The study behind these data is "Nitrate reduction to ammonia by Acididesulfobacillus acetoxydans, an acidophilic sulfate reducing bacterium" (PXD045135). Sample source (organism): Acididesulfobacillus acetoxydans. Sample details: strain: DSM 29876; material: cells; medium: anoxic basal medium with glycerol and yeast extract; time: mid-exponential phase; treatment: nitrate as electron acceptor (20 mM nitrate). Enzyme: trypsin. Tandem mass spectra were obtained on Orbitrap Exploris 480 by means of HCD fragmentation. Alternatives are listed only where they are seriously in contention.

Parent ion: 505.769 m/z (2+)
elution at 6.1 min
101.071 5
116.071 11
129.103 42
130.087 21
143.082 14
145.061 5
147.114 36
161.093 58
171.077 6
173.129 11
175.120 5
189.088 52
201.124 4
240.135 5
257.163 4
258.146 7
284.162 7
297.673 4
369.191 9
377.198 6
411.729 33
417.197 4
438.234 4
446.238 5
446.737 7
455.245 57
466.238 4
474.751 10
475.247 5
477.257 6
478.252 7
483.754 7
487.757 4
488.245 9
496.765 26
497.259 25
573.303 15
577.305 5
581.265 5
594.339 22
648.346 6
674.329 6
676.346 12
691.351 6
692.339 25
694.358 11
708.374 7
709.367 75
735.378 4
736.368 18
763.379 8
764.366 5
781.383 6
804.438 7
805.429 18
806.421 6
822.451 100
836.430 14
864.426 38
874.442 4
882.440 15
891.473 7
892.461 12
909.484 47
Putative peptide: TSIDRYQK
Estimated confidence: 99%
Modified residues: none | Calculated mass: 1009.5193 Da | Matched intensity: 80% | Cleavages seen: 7 of 7 | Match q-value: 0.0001 | Protein match: NlpC/P60 family (DEACI_1563, A0A8S0W3F5) | Position in protein: 98-105 | Stretches of unproven order: none
Fragment ions: y_6 822.451, y_5 709.367, a_2 161.093, y_7++ 455.245, b_2 189.088, y_7 909.484, y_1-H2O 129.103, b_7 864.426, y_1 147.114, y_6++ 411.729, parent-H2O++ 496.765, y_5-NH3 692.339, parent-NH3++ 497.259, y_4 594.339, y_1-NH3 130.087, b_6 736.368, y_6-NH3 805.429, b_5 573.303, a_7 836.430, y_7-NH3 892.461, int. SI-CO 173.129, a_6 708.374, y_6-H2O 804.438, y_7-H2O 891.473, y_2-NH3 258.146, b_3-H2O 284.162, y_5-H2O 691.351, b_2-H2O 171.077, imm. Q 101.071, y_7-H2O++ 446.238, b_4 417.197, y_2-H2O 257.163, y_3 438.234, y_4++ 297.673, int. SI 201.124